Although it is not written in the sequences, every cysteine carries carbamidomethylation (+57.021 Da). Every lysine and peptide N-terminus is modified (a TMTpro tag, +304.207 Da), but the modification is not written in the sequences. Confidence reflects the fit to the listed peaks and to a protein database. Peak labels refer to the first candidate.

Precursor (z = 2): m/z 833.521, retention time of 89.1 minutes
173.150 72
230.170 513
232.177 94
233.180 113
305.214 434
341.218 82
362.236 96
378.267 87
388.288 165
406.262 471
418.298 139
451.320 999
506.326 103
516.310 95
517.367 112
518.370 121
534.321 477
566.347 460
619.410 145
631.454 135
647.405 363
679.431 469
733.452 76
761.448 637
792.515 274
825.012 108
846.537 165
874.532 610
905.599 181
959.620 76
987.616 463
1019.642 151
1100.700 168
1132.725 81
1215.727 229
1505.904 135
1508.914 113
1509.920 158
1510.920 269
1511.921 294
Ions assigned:
ion	m/z
y1	451.320
y2	566.347
y3	679.431
y4	792.515
y5	905.599
y6	1019.642
y7	1132.725
b1	406.262
b2	534.321
b3	647.405
b4	761.448
b5	874.532
b6	987.616
b7	1100.700
b8	1215.727
b2-H2O	516.310
a1	378.267
a2	506.326
a3	619.410
a4	733.452
a5	846.537
a6	959.620
prec-NH3 2+	825.012
int(LNL)	341.218
cleaved tag	305.214
Candidates:
* TQLNLLLDK (very high)
Elemental formula: C63[13C]14H134N14[15N]4O21; Monoisotopic mass: 1665.0322 Da; Matched intensity: 75%; Bond coverage: 8 of 8; Measured neutral mass: 1665.027 Da; Order not fixed by the main ion series: none

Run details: The sample comes from Rattus norvegicus. Conditions of this sample: material: whole brain. The digestion used trypsin. Mass spectrometer Orbitrap Fusion, fragmentation HCD.